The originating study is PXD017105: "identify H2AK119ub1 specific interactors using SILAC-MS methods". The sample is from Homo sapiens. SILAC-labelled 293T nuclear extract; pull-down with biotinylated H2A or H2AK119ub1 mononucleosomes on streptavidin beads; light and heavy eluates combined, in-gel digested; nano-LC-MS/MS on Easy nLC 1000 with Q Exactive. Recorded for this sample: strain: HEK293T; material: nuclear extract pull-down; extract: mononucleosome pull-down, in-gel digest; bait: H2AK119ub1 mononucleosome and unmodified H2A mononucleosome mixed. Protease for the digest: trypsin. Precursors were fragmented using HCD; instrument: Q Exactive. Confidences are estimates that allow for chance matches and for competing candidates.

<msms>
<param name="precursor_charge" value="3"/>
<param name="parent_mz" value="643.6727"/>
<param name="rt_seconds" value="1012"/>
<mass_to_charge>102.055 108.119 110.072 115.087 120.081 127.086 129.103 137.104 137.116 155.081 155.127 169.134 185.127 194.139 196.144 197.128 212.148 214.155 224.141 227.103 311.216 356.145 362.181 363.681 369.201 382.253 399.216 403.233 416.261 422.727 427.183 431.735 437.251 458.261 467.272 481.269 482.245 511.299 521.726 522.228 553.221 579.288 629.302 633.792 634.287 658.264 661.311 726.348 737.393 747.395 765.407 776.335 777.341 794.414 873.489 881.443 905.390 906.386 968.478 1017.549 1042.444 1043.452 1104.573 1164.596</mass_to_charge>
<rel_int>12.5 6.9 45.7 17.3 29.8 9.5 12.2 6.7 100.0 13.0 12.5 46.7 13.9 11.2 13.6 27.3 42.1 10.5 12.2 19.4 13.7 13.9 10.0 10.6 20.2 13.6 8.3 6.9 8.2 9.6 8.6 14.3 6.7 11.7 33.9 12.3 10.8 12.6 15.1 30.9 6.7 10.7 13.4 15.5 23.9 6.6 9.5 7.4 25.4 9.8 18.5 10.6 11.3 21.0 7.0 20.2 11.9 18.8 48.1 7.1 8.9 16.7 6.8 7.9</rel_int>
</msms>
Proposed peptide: K(+8.01)FSK(+8.01)EEPVSSGPEEAVGK(+8.01)
P(correct): 99%
Alternative assignments: none close
Chemical formula: C65[13C]18H133N15[15N]6O30
Calculated monoisotopic mass: 1927.9953 Da
Error: +0.5 ppm
Bonds covered: 11 of 17
Organism: Homo sapiens
Neutral mass: 1927.996 Da
Order not fixed by the main ion series: K1-E6, P12-E13
Explained peaks: 102.055 -> imm E; 120.081 -> imm F; 137.116 -> y1-H2O; 155.127 -> y1; 194.139 -> y2-H2O; 212.148 -> y2; 311.216 -> y3; 356.145 -> int(EEP); 369.201 -> y7 2+; 382.253 -> y4; 422.727 -> b7-H2O 2+; 427.183 -> int(PEEA); 431.735 -> b7 2+; 481.269 -> b8 2+; 511.299 -> y5; 737.393 -> y7; 747.395 -> b6-H2O; 765.407 -> b6; 794.414 -> y8; 881.443 -> y9; 968.478 -> y10; 1164.596 -> y12